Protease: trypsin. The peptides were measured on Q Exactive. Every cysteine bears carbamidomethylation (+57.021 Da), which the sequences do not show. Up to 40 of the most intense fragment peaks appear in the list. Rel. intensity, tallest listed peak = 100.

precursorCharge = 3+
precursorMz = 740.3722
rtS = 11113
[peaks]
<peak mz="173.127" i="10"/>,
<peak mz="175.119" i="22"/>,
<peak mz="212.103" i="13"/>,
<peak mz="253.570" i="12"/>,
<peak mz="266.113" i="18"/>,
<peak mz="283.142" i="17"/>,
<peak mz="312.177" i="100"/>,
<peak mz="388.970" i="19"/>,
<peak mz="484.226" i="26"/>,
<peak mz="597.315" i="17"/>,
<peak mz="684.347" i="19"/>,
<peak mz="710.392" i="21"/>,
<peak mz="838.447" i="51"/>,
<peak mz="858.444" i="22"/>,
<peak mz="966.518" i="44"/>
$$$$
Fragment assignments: 175.12 y1, 212.10 b2, 266.11 b3-NH3, 283.14 b3, 312.18 y2, 484.23 y4, 597.32 y5, 710.39 y6, 838.45 y7, 966.52 y8
What it could be:
- NPAGDDVALTAEVQQLLGDHR (good, 90%)
Elemental formula: C93H151N29O34; Theoretical neutral mass: 2218.0978 Da; Share of listed intensity explained: 80%; Bonds covered: 9 of 20